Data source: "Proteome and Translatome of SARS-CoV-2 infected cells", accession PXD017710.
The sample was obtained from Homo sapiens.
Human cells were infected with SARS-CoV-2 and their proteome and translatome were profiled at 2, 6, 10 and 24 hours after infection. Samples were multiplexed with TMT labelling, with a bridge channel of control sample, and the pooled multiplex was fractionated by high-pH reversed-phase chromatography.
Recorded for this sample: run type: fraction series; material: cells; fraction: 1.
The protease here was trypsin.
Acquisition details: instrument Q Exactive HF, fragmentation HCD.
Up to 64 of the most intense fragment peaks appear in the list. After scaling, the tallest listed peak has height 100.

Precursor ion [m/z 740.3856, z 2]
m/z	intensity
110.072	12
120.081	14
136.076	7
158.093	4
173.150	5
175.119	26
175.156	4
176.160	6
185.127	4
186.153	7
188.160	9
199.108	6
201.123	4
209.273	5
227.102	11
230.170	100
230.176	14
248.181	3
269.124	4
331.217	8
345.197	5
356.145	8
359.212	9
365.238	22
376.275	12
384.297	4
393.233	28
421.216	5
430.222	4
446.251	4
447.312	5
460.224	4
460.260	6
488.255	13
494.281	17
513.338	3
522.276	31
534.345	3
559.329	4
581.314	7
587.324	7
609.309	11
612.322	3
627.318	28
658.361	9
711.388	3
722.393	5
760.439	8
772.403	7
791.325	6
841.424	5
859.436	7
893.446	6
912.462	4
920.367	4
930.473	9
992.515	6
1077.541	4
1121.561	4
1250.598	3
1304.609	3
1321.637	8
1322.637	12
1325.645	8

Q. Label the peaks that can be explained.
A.
175.119	y1
893.446	y8
992.515	y9
1121.561	y10
359.212	b1
488.255	b2
587.324	b3
658.361	b4
772.403	b5
859.436	b6
930.473	b7
1077.541	b8
158.093	y1-NH3
841.424	b6-H2O
912.462	b7-H2O
331.217	a1
460.260	a2
559.329	a3
120.081	immonium F
230.170	tag ion

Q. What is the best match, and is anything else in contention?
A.
1. [TMT6plex]-EQ[Deamidated]VANSAFVER, high, 99%

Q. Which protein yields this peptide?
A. Heat shock protein HSP 90-beta (HSP90AB1, P08238), residues 492 to 502; the same sequence is also encoded elsewhere (other genes: 1).